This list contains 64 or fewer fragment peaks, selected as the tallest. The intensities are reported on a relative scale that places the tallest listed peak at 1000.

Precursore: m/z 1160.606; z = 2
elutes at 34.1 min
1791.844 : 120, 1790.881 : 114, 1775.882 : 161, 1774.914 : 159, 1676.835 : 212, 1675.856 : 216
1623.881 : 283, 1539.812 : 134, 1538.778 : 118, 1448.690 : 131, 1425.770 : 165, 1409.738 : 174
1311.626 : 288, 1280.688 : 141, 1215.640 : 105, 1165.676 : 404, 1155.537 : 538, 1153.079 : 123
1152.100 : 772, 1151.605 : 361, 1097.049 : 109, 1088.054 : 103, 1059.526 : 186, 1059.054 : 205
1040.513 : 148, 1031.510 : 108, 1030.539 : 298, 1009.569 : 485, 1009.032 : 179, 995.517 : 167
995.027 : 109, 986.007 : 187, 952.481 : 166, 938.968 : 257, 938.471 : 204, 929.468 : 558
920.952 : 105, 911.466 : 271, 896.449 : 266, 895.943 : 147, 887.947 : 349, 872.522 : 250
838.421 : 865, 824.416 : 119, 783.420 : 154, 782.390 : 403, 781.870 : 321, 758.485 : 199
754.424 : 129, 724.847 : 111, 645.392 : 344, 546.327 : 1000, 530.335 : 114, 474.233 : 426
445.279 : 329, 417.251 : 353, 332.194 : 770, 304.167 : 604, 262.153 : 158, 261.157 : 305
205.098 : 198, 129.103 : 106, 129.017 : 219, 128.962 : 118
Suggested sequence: GFVLLDHEEDGVHNLVTIAGGK
Probability: 0.99
Close rivals: none
Modified residues: none; Molecular formula: C103H162N28O33; Bonds covered: 18 of 21; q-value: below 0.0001; Protein: Anaerobic glycerol-3-phosphate dehydrogenase, A subunit, putative (DVU_1940, Q72AQ2); Residues: 325-346; Measured neutral mass: 2319.197 Da; Order not fixed by the main ion series: G1-F2, G11-V12, G21-K22
Fragment ions:
1791.844 : 120 = unassigned, 1790.881 : 114 = y17, 1775.882 : 161 = unassigned, 1774.914 : 159 = unassigned, 1676.835 : 212 = unassigned, 1675.856 : 216 = y16
1623.881 : 283 = unassigned, 1539.812 : 134 = unassigned, 1538.778 : 118 = y15, 1448.690 : 131 = b13, 1425.770 : 165 = unassigned, 1409.738 : 174 = y14
1311.626 : 288 = b12, 1280.688 : 141 = y13, 1215.640 : 105 = unassigned, 1165.676 : 404 = y12, 1155.537 : 538 = b10, 1153.079 : 123 = unassigned
1152.100 : 772 = p-NH3++, 1151.605 : 361 = p-H2O++, 1097.049 : 109 = unassigned, 1088.054 : 103 = unassigned, 1059.526 : 186 = unassigned, 1059.054 : 205 = b20++
1040.513 : 148 = b9, 1031.510 : 108 = unassigned, 1030.539 : 298 = b19++, 1009.569 : 485 = unassigned, 1009.032 : 179 = y19++, 995.517 : 167 = unassigned
995.027 : 109 = b18++, 986.007 : 187 = b18-H2O++, 952.481 : 166 = y18++, 938.968 : 257 = b17++ M+1, 938.471 : 204 = b17++, 929.468 : 558 = b17-H2O++
920.952 : 105 = unassigned, 911.466 : 271 = b8, 896.449 : 266 = y17++ M+1, 895.943 : 147 = y17++, 887.947 : 349 = b16++, 872.522 : 250 = y9
838.421 : 865 = b15++, 824.416 : 119 = unassigned, 783.420 : 154 = unassigned, 782.390 : 403 = unassigned, 781.870 : 321 = b14++, 758.485 : 199 = y8
754.424 : 129 = unassigned, 724.847 : 111 = b13++, 645.392 : 344 = y7, 546.327 : 1000 = y6, 530.335 : 114 = b5, 474.233 : 426 = unassigned
445.279 : 329 = y5, 417.251 : 353 = b4, 332.194 : 770 = y4, 304.167 : 604 = b3, 262.153 : 158 = unassigned, 261.157 : 305 = y3
205.098 : 198 = b2, 129.103 : 106 = y1-H2O, 129.017 : 219 = unassigned, 128.962 : 118 = unassigned

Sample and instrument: Organisms in this study: Nitratidesulfovibrio vulgaris str. Hildenborough and Methanococcus maripaludis S2. Proteins were subjected to digestion with trypsin. Spectra from Orbitrap Exploris 480, fragmentation method HCD.